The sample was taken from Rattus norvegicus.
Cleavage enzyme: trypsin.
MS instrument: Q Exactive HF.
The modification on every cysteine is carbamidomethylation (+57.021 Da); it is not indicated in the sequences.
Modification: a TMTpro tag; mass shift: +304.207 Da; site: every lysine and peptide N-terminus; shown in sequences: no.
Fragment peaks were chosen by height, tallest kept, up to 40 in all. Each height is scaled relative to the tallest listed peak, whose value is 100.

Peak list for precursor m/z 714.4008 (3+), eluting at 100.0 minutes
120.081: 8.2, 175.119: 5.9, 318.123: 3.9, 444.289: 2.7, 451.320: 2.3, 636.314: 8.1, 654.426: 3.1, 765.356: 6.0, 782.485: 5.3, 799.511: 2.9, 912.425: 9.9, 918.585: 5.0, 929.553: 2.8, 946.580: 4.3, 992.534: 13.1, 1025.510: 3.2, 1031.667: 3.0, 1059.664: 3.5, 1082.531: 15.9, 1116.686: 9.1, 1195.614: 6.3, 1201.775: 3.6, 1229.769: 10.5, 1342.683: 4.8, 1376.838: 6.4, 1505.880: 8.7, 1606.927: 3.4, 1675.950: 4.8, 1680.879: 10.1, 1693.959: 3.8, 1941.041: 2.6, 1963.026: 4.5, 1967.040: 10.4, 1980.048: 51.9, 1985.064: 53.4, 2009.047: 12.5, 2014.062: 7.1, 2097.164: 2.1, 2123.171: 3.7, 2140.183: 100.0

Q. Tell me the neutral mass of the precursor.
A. (m/z − 1.00728) × 3 = 2140.181 Da.

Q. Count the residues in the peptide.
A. Length: 15 residues.

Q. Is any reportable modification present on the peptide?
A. No modifications to list.

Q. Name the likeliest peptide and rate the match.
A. RPLQFLGLFETSLCR
Confidence in the match: 0.99
Competing matches: none in contention

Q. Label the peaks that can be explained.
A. 120.081: imm(F) | 175.119: y1 | 318.123: y2-NH3 | 636.314: y5 | 654.426: b3-NH3 | 765.356: y6 | 782.485: b4-NH3 | 799.511: b4 | 912.425: y7 | 918.585: a5 | 929.553: b5-NH3 | 946.580: b5 | 1025.510: y8 | 1031.667: a6 | 1059.664: b6 | 1082.531: y9 | 1116.686: b7 | 1195.614: y10 | 1201.775: a8 | 1229.769: b8 | 1342.683: y11 | 1376.838: b9 | 1505.880: b10 | 1606.927: b11 | 1675.950: b12-H2O | 1680.879: y14 | 1693.959: b12